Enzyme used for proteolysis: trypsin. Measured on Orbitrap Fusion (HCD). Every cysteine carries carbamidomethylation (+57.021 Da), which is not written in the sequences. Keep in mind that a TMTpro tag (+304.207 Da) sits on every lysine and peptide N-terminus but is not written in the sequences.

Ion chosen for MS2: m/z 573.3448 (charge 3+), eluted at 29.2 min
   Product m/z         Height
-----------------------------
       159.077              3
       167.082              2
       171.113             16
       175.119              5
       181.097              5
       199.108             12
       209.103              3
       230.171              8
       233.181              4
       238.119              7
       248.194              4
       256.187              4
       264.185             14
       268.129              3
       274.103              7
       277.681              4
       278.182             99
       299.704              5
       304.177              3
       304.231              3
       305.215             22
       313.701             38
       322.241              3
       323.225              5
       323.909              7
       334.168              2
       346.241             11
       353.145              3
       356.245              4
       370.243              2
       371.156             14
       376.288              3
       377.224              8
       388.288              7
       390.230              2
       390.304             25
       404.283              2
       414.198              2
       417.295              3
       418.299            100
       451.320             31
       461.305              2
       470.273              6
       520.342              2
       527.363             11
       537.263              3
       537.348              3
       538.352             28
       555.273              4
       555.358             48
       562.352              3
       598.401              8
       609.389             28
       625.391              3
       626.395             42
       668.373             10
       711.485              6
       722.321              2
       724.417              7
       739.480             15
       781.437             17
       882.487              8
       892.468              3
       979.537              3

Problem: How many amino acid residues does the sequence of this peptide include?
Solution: Its length is 11 residues.

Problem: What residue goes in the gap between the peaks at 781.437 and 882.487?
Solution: The gap comes to 101.050. The residue that fits is threonine (T), residue mass 101.048.

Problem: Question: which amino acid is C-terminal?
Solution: K, that is, lysine.

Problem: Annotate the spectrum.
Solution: y1 at 451.320; y2 at 538.352; y3 at 609.389; y4 at 724.417; y5 at 781.437; y6 at 882.487; y7 at 979.537; b1 at 418.299; b2 at 555.358; b2 2+ at 278.182; b3 at 626.395; b3 2+ at 313.701; b4 at 739.480; b4 2+ at 370.243; y2-H2O at 520.342; b2-H2O at 537.348; a1 at 390.304; a2 at 527.363; a3 at 598.401; a4 at 711.485; TG internal at 159.077; PT-CO internal at 171.113; PT-H2O internal at 181.097; PT internal at 199.108; HA internal at 209.103; TGD internal at 274.103; PTGD internal at 371.156; whole tag at 305.215

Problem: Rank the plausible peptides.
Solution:
- IHALPTGDASK	90%

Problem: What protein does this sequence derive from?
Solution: Filamin-C (Flnc, D3ZHA0), residues 1629 to 1639.

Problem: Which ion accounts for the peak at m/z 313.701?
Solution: m/z 313.701 is due to b3 2+, that is, the first 3 residues (IHA), charge 2+.